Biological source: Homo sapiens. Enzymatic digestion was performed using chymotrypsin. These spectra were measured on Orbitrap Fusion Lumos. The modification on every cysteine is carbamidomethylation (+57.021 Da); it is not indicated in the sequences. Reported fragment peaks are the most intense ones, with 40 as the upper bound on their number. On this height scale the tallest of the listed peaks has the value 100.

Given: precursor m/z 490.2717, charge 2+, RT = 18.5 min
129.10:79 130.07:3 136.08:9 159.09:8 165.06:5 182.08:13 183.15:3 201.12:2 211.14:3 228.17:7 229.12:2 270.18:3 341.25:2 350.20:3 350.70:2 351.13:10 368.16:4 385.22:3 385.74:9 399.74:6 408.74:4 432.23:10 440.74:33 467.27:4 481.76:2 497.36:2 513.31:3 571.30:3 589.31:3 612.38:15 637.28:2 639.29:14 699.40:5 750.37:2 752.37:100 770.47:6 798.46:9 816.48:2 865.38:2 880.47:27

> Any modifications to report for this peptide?
No, there is none to report.

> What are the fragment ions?
  182.08 y1 +Y
  368.16 y2 +W
  639.29 y4 +RD
  752.37 y5 +I
  880.47 y6 +K
  440.74 y6++
  228.17 b2 +VK
  341.25 b3 +I
  497.36 b4 +R
  612.38 b5 +D
  798.46 b6 +W
  399.74 b6++
  432.23 y6-NH3++
  211.14 b2-NH3
  770.47 a6
  481.76 prec-NH3++
  385.22 int IRD
  513.31 int KIRD
  571.30 int IRDW
  136.08 Imm-Y
  159.09 Imm-W

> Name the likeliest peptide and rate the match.
VKIRDWY
Probability: 99%

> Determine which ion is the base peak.
m/z 752.37 is y5: the last 5 residues (IRDWY), charge 1+.

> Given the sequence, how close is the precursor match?
Calculation gives m/z 490.2716, hence an error of +0.1 ppm.

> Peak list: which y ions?
y1, y2, y4, y5 and y6.

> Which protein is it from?
Keratin, type I cytoskeletal 14 (KRT14, P02533), residues 145 to 151; the same sequence is also encoded elsewhere (other genes: 3).